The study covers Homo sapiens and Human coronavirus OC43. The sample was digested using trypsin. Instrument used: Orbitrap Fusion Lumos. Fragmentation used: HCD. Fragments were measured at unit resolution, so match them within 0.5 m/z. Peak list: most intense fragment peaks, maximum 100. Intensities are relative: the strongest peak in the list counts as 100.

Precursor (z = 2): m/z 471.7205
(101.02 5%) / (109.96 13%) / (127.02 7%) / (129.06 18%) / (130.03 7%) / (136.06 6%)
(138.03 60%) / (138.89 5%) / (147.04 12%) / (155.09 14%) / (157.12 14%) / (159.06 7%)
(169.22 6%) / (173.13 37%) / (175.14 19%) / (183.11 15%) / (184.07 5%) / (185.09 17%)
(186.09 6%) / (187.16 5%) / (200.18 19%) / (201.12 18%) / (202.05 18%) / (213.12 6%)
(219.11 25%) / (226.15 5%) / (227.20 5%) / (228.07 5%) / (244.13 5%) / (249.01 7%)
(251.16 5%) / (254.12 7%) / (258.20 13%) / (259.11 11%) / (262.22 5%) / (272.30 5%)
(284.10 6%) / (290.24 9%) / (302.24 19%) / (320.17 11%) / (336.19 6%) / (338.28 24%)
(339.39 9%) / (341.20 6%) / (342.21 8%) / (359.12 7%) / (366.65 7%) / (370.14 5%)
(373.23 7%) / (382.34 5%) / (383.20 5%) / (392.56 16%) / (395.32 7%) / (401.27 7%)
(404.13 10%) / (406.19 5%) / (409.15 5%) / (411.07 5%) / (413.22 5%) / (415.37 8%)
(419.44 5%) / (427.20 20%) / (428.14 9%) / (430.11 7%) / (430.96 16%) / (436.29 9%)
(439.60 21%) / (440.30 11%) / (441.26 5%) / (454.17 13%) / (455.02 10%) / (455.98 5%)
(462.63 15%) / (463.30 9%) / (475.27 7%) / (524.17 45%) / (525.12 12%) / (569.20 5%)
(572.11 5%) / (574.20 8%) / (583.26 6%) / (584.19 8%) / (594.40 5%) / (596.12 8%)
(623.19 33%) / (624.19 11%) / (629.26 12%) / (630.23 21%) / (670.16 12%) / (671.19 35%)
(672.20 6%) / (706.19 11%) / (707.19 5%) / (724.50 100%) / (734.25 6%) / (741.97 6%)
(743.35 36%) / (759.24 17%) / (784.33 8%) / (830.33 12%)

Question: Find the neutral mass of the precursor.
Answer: The value is 941.426 Da, the product of (m/z − 1.00728) and 2.

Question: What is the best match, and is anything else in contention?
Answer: AM(+15.99)TVGEYR
Match confidence: very strong

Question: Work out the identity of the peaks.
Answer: immonium Y at 136.06; y1-H2O at 157.12; y1 at 175.14; b2 at 219.11; b3-H2O at 302.24; b3 at 320.17; y2 at 338.28; b4-H2O at 401.27; y7 2+ at 436.29; p-H2O 2+ at 462.63; y4 at 524.17; y4 isotope at 525.12; y5 at 623.19; y5 isotope at 624.19; y6 at 724.50

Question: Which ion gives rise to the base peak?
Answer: m/z 724.50 represents y6, namely the last 6 residues (TVGEYR), charge 1+.

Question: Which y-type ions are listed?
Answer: y1, y2, y4, y5, y6 and y7.